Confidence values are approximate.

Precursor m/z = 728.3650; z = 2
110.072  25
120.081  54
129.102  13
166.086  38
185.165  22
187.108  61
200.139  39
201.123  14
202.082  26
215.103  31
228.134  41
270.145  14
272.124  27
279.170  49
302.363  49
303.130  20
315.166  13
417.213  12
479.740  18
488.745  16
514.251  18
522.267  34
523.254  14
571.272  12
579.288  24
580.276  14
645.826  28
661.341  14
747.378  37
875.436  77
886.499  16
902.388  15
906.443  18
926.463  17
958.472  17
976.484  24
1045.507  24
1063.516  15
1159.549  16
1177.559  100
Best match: DVGIHGPAQTSNLF (confident)
Elemental formula: C64H98N18O21; Monoisotopic mass: 1454.7154 Da; Share of listed intensity explained: 79%; Backbone bonds with an ion: 10 of 13; Precursor neutral mass: 1454.715 Da; Residues whose order the peaks leave open: D1-V2, I4-H5, P7-A8
Matched peaks: 110.07 [immonium H], 120.08 [immonium F], 166.09 [y1], 187.11 [a2], 200.14 [internal-NL-CO], 202.08 [internal-SN], 215.10 [b2], 228.13 [internal-NL], 272.12 [b3], 279.17 [y2], 303.13 [internal-TSN], 315.17 [internal-SNL], 479.74 [b10-H2O^2], 488.75 [b10^2], 522.27 [b5], 523.25 [b11-H2O^2], 579.29 [b6], 580.28 [b12-H2O^2], 645.83 [b13^2], 747.38 [b8], 875.44 [b9], 958.47 [b10-H2O], 976.48 [b10], 1045.51 [b11-H2O], 1063.52 [b11], 1159.55 [b12-H2O], 1177.56 [b12]

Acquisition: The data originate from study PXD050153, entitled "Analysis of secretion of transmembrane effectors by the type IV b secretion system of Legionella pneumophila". Biological source: Legionella pneumophila. The digesting enzyme was trypsin. Spectra were acquired by HCD fragmentation; the instrument was Q Exactive.